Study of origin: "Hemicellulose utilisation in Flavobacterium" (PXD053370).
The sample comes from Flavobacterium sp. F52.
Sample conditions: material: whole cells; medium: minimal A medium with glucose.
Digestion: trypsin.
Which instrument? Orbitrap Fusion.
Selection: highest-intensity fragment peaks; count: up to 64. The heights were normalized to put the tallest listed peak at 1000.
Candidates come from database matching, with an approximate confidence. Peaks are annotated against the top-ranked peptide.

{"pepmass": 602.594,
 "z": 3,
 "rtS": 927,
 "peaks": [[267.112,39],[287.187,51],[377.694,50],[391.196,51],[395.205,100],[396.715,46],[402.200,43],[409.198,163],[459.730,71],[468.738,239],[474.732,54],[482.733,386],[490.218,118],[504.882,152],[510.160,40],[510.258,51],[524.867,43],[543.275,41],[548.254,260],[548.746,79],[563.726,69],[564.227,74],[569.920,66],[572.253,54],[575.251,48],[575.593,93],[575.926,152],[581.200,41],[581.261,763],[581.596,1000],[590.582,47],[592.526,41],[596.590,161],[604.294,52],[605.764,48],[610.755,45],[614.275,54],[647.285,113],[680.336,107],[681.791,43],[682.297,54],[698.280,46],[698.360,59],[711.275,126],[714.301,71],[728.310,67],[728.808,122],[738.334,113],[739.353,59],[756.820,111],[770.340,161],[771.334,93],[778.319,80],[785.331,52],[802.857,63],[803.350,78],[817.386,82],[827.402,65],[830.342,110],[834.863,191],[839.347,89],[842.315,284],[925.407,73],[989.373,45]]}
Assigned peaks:
* 711.275 = y6
* 842.315 = y7 +M
* 989.373 = y8 +F
* 563.726 = y9^2 +H
* 770.340 = y13^2
* 834.863 = y14^2 +E
* 267.112 = b2 +HE
* 680.336 = b6
* 817.386 = b7 +H
* 409.198 = b7^2
* 482.733 = b8^2 +F
* 548.254 = b9^2 +M
* 728.310 = b12^2 +MND
* 756.820 = b13^2 +G
* 830.342 = b14^2 +M[Oxidation]
* 402.200 = y4-CH4SO
* 647.285 = y6-CH4SO
* 778.319 = y7-CH4SO
* 802.857 = y14-CH4SO^2
* 581.261 = precursor-CH4SO^3
* 596.590 = precursor-H2O^3
* 564.227 = y9^2 iso1
* 581.596 = precursor-CH4SO^3 iso1
Peptide call: HELKGDHFMMNDGM[Oxidation]K 0.95
Modifications: oxidation on M14; Molecular formula: C75H116N22O24S3; Calculated monoisotopic mass: 1804.7695 Da; Intensity explained: 60%; Bond coverage: 9 of 14; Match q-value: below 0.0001; Measured neutral mass: 1804.760 Da; Order not shown by the fragments: L3-D6, M10-D12